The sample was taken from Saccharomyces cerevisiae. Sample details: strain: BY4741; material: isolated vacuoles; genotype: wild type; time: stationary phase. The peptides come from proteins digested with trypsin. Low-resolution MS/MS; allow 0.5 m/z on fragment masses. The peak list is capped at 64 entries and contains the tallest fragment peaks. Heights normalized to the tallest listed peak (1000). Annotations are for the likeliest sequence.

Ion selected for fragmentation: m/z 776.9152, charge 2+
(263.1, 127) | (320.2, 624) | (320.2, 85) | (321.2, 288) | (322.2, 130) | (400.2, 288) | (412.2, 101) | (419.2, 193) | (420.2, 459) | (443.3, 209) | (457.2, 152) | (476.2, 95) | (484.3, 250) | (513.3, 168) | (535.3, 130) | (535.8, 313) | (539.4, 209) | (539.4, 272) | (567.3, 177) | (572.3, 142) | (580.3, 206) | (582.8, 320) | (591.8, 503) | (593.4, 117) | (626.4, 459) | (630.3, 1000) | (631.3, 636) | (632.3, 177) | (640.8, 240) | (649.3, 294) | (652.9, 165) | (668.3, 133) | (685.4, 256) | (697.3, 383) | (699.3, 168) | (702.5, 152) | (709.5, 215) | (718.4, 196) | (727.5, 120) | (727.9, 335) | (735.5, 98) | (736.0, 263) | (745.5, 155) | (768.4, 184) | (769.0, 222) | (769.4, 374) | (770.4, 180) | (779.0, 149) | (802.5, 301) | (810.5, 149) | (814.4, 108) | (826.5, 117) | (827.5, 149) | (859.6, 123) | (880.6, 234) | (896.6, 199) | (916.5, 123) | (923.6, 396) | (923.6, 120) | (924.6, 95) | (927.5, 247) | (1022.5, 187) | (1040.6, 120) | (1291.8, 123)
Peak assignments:
- 320.2: y3
- 419.2: y4
- 476.2: y5
- 630.3: y7
- 826.5: y9
- 927.5: y10
- 1040.6: y11
- 400.2: b3
- 513.3: b4
- 626.4: b5
- 727.5: b6
- 923.6: b8
- 709.5: b6-H2O
- 263.1: y2 or b2
Match: YVHLITPVPGGVGPM[Oxidation] - 99%
Elemental formula: C72H113N17O19S
Calculated mass: 1551.8119 Da
Mass error: +2.5 ppm
Matched intensity: 28%
Backbone bonds with an ion: 8 of 14
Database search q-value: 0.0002
Source protein: C-1-tetrahydrofolate synthase, cytoplasmic (ADE3, P07245)
Organism: Saccharomyces cerevisiae
Precursor neutral mass: 1551.816 Da
Specificity: one end was not made by the enzyme
Residues the ladder does not order: Y1-H3, P7-V8, P9-G10, G13-M15